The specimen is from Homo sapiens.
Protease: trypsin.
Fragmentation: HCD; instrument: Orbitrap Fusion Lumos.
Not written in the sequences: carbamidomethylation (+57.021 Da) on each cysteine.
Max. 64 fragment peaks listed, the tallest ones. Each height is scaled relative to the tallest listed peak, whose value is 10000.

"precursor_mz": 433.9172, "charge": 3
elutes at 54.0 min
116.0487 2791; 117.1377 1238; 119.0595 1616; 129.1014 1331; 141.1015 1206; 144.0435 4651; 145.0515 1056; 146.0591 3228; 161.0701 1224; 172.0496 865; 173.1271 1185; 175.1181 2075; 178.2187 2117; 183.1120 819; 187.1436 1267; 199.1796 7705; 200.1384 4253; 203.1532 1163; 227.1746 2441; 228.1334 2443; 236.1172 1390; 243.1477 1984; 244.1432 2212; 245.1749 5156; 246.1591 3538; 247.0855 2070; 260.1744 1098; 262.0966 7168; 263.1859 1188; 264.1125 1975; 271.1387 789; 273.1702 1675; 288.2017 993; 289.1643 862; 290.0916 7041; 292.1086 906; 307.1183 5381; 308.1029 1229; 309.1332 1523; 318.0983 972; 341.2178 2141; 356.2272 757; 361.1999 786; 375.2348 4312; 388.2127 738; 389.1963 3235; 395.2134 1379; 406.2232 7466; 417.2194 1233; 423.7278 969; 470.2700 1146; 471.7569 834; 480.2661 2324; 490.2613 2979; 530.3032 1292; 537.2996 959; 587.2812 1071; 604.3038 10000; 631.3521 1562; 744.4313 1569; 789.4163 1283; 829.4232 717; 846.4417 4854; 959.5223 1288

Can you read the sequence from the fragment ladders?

Precursor m/z 433.9172 at 3+ works out to 1298.730 Da neutral mass.

y ladder (C-terminus first), start = water + proton (19.018):
y1 175.1181: +156.1003 = R
y2 288.2017: +113.0836 = L/I
y3 375.2348: +87.0331 = S
y4 490.2613: +115.0265 = D
y5 604.3038: +114.0425 = N
y ion 846.4417: +242.1379 = perhaps E + L/I, or K + N (order unknown)
y ion 959.5223: +113.0806 = L/I
Subtract the last y ion from the whole peptide (MH+): 340.21 = an unresolved gap

Take a proton (1.007) as the start and read the b series from the N-terminus:
b2 227.1746: +226.1673 = tentatively L/I + L/I
b3 341.2178: +114.0432 = N

Partial sequence: [226.1673 Da]NL[242.1379 Da]NDSLR. Read L as L or I.

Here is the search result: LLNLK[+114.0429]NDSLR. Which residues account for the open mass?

226.1673 Da is LL, whose residues add up to 226.168.
242.1379 Da is K[+114.0429], whose residues add up to 242.138.
Total: 1298.731 Da calculated, 1298.730 Da from the precursor.

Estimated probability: 0.99
Ion assignments: 604.3038 [y5], 199.1796 [a2], 846.4417 [y6], 375.2348 [y3], 490.2613 [y4], 227.1746 [b2], 480.2661 [y7++], 341.2178 [b3], 175.1181 [y1], 959.5223 [y7], 470.2700 [int(NLK[+114.0429])], 587.2812 [y5-NH3], 288.2017 [y2], 423.7278 [y6++], 471.7569 [y7-NH3++]